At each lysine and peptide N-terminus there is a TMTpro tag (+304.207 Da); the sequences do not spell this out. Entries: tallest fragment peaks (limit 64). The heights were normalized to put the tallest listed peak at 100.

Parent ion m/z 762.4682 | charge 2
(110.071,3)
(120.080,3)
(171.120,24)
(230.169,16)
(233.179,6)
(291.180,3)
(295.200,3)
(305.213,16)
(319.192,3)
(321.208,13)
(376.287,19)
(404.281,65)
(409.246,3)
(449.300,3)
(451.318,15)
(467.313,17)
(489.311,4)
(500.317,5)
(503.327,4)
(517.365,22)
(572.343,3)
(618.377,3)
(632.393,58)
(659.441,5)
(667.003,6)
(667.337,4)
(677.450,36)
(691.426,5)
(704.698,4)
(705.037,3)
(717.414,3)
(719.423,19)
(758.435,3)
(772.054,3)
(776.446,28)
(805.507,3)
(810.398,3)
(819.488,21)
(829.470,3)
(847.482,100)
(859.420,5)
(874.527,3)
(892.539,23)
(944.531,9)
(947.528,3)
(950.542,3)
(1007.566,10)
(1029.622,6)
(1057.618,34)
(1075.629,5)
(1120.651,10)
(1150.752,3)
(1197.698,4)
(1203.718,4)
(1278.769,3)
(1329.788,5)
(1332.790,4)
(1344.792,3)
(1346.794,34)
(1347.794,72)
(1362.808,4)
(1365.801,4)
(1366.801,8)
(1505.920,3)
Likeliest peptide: VLDSGAP[+15.9949]IK (confidence 60%) / anything else (confidence 40%)
Measured neutral mass: 1522.922 Da
Fragment ions: cleaved tag = 305.213, a1+ = 376.287, b1+ = 404.281, y1+ = 451.318, b2+ = 517.365, b3+ = 632.393, y3-H2O+ = 659.441, y3+ = 677.450, a4+ = 691.426, b4+ = 719.423, b5-H2O+ = 758.435, b5+ = 776.446, y5+ = 805.507, a6+ = 819.488, b6-H2O+ = 829.470, b6+ = 847.482, y6-H2O+ = 874.527, y6+ = 892.539, y7+ = 1007.566, y8+ = 1120.651

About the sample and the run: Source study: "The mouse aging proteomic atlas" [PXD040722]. Species sampled: Mus musculus. The sample: strain: C57BL/6J; genotype: wild type; mixed in run: ages 6, 15, 24 and 30 months. Enzymatic digestion was performed using trypsin. Instrument for these spectra: Orbitrap Fusion Lumos.